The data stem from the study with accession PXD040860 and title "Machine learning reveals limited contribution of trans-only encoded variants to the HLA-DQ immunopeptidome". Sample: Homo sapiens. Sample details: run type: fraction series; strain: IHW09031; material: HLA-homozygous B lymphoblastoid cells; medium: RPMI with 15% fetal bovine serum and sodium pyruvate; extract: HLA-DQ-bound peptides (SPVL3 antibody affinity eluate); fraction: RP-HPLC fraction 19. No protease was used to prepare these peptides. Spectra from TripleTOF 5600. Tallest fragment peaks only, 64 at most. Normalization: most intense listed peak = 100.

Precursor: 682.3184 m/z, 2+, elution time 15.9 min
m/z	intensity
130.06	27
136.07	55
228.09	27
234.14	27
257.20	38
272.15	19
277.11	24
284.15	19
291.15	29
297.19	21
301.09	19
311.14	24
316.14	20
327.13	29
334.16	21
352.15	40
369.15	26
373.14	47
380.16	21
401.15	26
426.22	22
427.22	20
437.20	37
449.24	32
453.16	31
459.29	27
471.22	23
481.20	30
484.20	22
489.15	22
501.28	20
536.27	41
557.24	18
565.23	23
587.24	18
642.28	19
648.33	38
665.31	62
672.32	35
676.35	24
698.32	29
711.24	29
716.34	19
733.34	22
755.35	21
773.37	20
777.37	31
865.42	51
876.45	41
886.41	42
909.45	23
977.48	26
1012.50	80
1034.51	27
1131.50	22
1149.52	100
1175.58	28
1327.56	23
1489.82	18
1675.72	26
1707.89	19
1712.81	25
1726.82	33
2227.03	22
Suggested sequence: DVDGTVEEDLGKS
How sure: 99%
Close rivals: none close
Mods: none | Elemental formula: C55H90N14O26 | Mass error: +5.3 ppm | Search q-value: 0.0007 | Source protein: Endoplasmin (HSP90B1, P14625) | Protein positions: 26-38 | Species: Homo sapiens | Observed mass: 1362.622 Da
Identified fragments: 234.14 y2, 316.14 y6-NH3++, 369.15 b4-H2O, 501.28 y5-H2O, 587.24 b6, 648.33 y6, 698.32 b7-H2O, 716.34 b7, 777.37 y7, 876.45 y8, 977.48 y9, 1034.51 y10, 1131.50 y11-H2O, 1149.52 y11